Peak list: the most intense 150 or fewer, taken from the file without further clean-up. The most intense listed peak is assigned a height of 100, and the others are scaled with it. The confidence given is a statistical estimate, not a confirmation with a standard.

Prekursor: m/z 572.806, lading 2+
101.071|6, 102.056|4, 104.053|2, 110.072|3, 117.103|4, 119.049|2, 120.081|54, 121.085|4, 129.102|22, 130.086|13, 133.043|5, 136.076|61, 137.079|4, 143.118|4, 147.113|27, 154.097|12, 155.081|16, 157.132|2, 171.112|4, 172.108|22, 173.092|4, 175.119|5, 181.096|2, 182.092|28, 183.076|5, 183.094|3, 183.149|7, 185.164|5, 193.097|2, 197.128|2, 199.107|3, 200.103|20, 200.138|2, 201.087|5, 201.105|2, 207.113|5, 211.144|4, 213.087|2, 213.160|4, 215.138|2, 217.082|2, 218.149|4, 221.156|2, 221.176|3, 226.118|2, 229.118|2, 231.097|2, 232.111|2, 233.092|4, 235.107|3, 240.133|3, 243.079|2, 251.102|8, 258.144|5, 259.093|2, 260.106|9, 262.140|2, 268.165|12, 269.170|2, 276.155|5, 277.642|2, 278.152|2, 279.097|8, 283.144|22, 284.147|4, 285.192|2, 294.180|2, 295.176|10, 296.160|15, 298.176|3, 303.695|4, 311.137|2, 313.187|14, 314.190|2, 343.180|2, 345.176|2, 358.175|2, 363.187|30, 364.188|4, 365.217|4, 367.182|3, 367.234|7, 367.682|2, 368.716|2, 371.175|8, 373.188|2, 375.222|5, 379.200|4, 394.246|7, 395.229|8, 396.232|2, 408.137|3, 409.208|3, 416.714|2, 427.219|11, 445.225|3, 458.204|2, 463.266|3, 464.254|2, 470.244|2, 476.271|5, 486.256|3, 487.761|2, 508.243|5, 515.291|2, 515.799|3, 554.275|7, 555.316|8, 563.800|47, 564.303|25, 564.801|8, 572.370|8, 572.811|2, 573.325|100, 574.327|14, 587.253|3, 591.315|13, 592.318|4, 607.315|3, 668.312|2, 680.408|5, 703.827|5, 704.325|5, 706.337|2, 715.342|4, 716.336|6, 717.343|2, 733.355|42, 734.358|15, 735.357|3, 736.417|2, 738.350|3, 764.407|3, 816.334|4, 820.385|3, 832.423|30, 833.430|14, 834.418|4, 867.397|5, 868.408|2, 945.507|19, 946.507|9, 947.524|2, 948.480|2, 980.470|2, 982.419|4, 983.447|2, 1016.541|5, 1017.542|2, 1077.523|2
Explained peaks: 147.113 -> y1 +K; 276.155 -> y2 +E; 363.187 -> y3 +S; 476.271 -> y4 +I; 733.355 -> y6 +C[Carbamidomethyl]P; 367.182 -> y6^2+; 832.423 -> y7 +V; 416.714 -> y7^2+; 945.507 -> y8 +I; 1016.541 -> y9 +A; 200.103 -> b2 +QA; 313.187 -> b3 +I; 129.102 -> y1-18; 130.086 -> y1-17; 258.144 -> y2-18; 345.176 -> y3-18; 555.316 -> y5-18; 715.342 -> y6-18; 358.175 -> y6-18^2+; 464.254 -> y8-18^2+; 182.092 -> b2-18; 183.076 -> b2-17; 295.176 -> b3-18; 296.160 -> b3-17; 394.246 -> b4-18; 395.229 -> b4-17; 554.275 -> b5-18; 764.407 -> b7-18; 101.071 -> a1; 172.108 -> a2; 285.192 -> a3; 563.800 -> prec-18^2+; 183.149 -> internal PI-28; 185.164 -> internal IV-28; 211.144 -> internal PI; 213.160 -> internal IV; 217.082 -> internal SE; 232.111 -> internal VC[Carbamidomethyl]-28; 260.106 -> internal VC[Carbamidomethyl]; 298.176 -> internal PIS; 371.175 -> internal C[Carbamidomethyl]PI; 373.188 -> internal IVC[Carbamidomethyl]; 427.219 -> internal PISE; 458.204 -> internal C[Carbamidomethyl]PIS; 470.244 -> internal IVC[Carbamidomethyl]P; 102.056 -> immonium E; 133.043 -> immonium C(cam); 183.094 -> b2-18 isotope; 201.105 -> b2 isotope; 314.190 -> b3 isotope; 364.188 -> y3 isotope; 367.682 -> y6^2+ isotope; 396.232 -> b4-17 isotope; 564.303 -> prec-18^2+ isotope; 564.801 -> prec-18^2+ 2nd isotope; 734.358 -> y6 isotope; 735.357 -> y6 2nd isotope; 833.430 -> y7 isotope; 946.507 -> y8 isotope; 1017.542 -> y9 isotope
Candidates, best first:
  QAIVC[Carbamidomethyl]PISEK, probability 99%
Modified residues: carbamidomethylation on C5
Formula: C49H85N13O16S
Calculated mass: 1143.5958 Da
Matched intensity: 51%
Another precursor seems to contribute: YDEMVETMK [z=2] - 278.152 -> y2; 279.097 -> b2; 379.200 -> y3; 408.137 -> b3; 508.243 -> y4; 607.315 -> y5; 738.350 -> y6; 867.397 -> y7; 982.419 -> y8

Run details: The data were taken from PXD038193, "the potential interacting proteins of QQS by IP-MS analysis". This sample is of Arabidopsis thaliana origin. Recorded for this sample: material: anthers; time: flower stage 12-15; genotype: QQS overexpression (35S:QQS-Flag); extract: anti-FLAG immunoprecipitation. The enzyme used for digestion was trypsin. Fragment spectra were generated by HCD and measured on LTQ.